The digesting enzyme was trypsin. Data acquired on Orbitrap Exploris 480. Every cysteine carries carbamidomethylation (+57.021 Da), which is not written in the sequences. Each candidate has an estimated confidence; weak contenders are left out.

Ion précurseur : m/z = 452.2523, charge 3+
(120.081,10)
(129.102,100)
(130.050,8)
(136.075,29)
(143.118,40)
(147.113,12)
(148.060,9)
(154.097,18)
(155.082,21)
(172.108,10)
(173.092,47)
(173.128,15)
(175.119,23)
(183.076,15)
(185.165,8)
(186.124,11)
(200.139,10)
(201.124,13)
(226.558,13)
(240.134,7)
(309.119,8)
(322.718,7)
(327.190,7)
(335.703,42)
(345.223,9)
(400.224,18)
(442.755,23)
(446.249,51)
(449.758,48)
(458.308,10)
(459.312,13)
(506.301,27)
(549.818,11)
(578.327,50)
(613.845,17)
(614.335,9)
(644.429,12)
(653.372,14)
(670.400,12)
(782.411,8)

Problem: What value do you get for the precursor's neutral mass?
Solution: From (m/z − 1.00728) × 3 we get 1353.735 Da.

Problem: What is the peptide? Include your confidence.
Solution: QAGSLVEPERLR (prob. 99%)

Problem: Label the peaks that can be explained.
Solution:
- 446.249: prec-H2O 3+
- 578.327: y10 2+
- 449.758: y7 2+
- 335.703: y5 2+
- 506.301: y8 2+
- 175.119: y1
- 400.224: y6 2+
- 613.845: y11 2+
- 183.076: b2-NH3
- 173.128: internal SL-CO
- 653.372: y5-NH3
- 201.124: internal SL
- 670.400: y5
- 549.818: y9 2+
- 172.108: a2
- 782.411: b8
- 327.190: y5-NH3 2+